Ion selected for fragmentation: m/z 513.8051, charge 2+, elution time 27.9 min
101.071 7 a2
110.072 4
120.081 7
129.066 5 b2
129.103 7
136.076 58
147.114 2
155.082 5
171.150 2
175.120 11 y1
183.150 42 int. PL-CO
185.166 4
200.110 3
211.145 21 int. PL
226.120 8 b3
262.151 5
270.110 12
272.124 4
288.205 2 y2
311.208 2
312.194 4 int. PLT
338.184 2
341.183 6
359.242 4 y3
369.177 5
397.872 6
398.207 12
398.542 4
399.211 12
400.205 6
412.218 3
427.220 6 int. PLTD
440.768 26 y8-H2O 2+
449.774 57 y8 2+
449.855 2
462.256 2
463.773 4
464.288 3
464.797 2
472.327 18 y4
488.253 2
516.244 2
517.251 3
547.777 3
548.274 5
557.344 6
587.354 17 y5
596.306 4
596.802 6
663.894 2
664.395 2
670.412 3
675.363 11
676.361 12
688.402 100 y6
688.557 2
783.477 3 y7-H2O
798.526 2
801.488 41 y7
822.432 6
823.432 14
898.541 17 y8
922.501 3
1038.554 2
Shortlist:
1. GAPLTDLALR | very high
Molecular formula: C45H79N13O14
Calculated mass: 1025.5869 Da
Matched intensity: 59%
Cleavages seen: 8 of 9
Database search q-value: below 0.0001
Protein: YheO domain protein (DVU_2206, Q729Z1)
Residues: 56-65

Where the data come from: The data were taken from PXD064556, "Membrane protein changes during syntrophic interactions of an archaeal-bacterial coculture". The study's record names Nitratidesulfovibrio vulgaris str. Hildenborough and Methanococcus maripaludis S2. Recorded for this sample: material: whole cells; medium: CCMA medium, anaerobic, 37 °C; time: stationary phase. Proteins were digested with trypsin. Peptides were fragmented with HCD and the spectra were recorded on Orbitrap Exploris 480.